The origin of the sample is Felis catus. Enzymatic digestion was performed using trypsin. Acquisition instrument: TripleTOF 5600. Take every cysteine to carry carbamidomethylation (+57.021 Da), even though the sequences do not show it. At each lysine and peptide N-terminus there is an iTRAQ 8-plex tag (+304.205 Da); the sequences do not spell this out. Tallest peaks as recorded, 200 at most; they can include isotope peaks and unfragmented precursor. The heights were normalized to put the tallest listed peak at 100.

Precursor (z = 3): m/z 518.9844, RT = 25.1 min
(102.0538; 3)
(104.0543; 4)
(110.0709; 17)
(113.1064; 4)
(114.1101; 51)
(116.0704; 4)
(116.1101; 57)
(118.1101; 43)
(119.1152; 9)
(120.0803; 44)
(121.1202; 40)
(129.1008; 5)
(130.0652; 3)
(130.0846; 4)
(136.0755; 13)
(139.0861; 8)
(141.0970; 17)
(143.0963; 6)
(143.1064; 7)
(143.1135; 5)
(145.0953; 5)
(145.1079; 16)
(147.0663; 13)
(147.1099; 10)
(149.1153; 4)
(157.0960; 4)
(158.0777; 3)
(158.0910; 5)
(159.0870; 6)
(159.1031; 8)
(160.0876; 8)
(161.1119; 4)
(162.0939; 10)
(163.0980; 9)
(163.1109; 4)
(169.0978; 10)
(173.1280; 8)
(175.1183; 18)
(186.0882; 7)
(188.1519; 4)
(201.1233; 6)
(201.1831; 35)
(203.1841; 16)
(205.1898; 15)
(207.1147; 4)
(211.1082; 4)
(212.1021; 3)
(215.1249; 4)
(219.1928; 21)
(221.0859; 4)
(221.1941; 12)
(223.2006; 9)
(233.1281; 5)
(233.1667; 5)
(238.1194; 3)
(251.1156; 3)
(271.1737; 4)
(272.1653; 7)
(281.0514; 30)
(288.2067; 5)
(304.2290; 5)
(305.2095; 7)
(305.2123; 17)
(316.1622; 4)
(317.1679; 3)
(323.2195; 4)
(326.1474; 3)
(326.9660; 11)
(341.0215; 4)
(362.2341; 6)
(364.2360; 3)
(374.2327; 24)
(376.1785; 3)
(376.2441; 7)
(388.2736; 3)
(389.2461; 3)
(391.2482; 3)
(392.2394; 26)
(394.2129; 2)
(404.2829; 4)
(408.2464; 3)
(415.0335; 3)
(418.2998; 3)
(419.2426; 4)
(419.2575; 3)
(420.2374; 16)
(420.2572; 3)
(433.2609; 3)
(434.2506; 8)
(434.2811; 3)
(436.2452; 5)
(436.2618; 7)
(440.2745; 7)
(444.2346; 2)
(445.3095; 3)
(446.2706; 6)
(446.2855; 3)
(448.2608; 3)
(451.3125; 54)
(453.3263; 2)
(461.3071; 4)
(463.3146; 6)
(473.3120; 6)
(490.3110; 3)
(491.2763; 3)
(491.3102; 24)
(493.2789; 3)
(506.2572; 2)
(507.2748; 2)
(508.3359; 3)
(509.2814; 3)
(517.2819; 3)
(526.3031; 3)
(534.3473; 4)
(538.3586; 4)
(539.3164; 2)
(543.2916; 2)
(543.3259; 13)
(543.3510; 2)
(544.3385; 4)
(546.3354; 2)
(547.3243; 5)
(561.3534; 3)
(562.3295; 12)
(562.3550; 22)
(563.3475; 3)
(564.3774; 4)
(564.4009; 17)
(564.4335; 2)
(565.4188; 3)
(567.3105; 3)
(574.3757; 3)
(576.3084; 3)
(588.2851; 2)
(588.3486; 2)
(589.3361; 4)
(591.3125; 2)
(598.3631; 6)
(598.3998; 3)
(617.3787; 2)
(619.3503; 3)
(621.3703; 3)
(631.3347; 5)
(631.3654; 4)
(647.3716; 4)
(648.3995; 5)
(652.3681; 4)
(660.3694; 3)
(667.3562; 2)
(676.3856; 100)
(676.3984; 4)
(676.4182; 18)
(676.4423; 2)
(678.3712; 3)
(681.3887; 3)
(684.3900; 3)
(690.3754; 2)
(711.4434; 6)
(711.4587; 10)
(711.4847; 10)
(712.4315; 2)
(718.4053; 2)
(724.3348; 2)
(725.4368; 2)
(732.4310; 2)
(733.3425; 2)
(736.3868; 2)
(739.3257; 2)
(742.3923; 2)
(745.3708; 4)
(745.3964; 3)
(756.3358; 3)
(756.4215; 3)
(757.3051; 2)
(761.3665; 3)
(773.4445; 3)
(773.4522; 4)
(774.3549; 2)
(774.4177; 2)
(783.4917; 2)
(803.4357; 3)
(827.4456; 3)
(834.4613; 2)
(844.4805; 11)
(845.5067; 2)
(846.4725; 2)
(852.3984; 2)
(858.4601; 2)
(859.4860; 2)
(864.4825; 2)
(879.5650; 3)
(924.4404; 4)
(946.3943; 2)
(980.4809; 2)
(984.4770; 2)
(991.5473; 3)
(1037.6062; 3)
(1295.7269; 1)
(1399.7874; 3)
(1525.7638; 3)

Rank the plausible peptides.
1. SVANPAFLK | 99%

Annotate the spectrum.
451.3125: y1
564.4009: y2
711.4587: y3
879.5650: y5
440.2745: y5++
392.2394: b1
491.3102: b2
562.3550: b3
676.3984: b4
773.4522: b5
844.4805: b6
991.5473: b7
544.3385: b3-H2O
756.4215: b5-NH3
827.4456: b6-NH3
463.3146: a2
534.3473: a3
648.3995: a4
305.2123: intact tag
113.1064: reporter
114.1101: reporter
116.1101: reporter
118.1101: reporter
119.1152: reporter
121.1202: reporter

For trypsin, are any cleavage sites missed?
It has none.